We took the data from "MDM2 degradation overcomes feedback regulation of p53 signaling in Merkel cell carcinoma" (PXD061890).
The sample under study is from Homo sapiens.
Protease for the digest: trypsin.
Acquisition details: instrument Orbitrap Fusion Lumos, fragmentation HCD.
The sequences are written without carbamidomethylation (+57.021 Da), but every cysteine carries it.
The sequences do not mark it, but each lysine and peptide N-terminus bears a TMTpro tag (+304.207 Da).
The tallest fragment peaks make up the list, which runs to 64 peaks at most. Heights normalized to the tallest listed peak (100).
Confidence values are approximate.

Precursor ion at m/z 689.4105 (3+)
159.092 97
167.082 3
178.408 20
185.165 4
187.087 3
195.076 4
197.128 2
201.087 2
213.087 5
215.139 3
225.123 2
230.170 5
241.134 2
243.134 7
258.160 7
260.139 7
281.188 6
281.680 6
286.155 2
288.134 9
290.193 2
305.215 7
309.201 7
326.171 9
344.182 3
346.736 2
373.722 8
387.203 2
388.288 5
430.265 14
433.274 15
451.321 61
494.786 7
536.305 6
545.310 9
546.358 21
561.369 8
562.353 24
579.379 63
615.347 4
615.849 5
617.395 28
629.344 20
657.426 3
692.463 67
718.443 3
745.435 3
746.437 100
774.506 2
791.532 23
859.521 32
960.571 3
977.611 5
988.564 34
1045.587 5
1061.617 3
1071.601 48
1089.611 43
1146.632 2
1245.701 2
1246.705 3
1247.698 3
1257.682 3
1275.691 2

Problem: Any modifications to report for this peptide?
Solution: No, none to report.

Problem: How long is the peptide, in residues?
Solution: Number of residues: 12.

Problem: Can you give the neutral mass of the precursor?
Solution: It is 2065.210 Da, since (m/z − 1.00728) × 3 gives that value.

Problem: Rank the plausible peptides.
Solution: QLAELETWVIQK
Match probability: 99%

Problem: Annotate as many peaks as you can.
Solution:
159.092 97 imm(W)
167.082 3 ?
178.408 20 ?
185.165 4 ?
187.087 3 ?
195.076 4 ?
197.128 2 ?
201.087 2 int(AE)
213.087 5 ?
215.139 3 int(EL-28)
225.123 2 int(EL-18)
230.170 5 ?
241.134 2 ?
243.134 7 int(EL)
258.160 7 int(WV-28)
260.139 7 int(TW-28)
281.188 6 ?
281.680 6 y2-17(2+)
286.155 2 int(WV)
288.134 9 int(TW)
290.193 2 y2(2+)
305.215 7 tag ion
309.201 7 ?
326.171 9 int(LET-18)
344.182 3 int(LET)
346.736 2 y3(2+)
373.722 8 ?
387.203 2 int(TWV)
388.288 5 ?
430.265 14 ?
433.274 15 b1
451.321 61 y1
494.786 7 ?
536.305 6 ?
545.310 9 ?
546.358 21 b2
561.369 8 y2-18
562.353 24 y2-17
579.379 63 y2
615.347 4 ?
615.849 5 ?
617.395 28 b3
629.344 20 ?
657.426 3 ?
692.463 67 y3
718.443 3 a4
745.435 3 ?
746.437 100 b4
774.506 2 y4-17
791.532 23 y4
859.521 32 b5
960.571 3 a6
977.611 5 y5
988.564 34 b6
1045.587 5 ?
1061.617 3 a7
1071.601 48 b7-18
1089.611 43 b7
1146.632 2 ?
1245.701 2 ?
1246.705 3 ?
1247.698 3 a8
1257.682 3 b8-18
1275.691 2 b8